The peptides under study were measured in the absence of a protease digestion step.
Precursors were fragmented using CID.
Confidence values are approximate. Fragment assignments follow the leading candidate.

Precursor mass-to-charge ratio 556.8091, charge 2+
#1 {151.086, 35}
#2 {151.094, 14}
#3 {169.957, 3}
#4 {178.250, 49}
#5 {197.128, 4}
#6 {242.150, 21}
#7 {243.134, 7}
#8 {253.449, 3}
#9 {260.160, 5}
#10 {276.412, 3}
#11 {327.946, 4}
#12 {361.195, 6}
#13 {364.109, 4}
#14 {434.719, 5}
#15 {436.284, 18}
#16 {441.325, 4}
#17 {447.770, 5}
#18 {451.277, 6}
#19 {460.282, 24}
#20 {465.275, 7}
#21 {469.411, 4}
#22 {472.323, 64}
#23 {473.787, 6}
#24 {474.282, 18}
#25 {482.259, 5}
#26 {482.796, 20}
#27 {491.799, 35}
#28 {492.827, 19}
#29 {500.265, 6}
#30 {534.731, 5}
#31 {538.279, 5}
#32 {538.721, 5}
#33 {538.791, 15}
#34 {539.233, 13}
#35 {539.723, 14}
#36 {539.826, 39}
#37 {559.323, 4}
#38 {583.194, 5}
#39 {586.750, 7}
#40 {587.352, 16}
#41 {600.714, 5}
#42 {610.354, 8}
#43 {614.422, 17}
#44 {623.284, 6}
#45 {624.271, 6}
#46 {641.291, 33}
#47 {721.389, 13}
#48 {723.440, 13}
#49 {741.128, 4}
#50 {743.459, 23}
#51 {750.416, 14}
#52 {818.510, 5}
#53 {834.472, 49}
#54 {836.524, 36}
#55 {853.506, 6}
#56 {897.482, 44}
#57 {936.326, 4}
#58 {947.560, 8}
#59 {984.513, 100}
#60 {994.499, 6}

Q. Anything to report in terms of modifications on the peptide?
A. No.

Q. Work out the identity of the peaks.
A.
984.51 → y8
472.32 → y4
897.48 → y7
641.29 → b5
587.35 → y5
750.42 → y6
624.27 → b5-NH3
623.28 → b5-H2O
482.26 → b8-H2O^2+
434.72 → b7^2+

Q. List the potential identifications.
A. KSFYDARLL - 99%

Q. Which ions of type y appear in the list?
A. y4, y5, y6, y7 and y8.

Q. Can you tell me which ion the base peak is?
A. mz=984.513; ion=y8; description=the last 8 residues (SFYDARLL), charge 1+

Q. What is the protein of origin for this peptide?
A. Kelch repeat and BTB domain-containing protein 6 (KBTBD6, Q86V97), residues 54 to 62 (other genes whose proteins hold it: 1).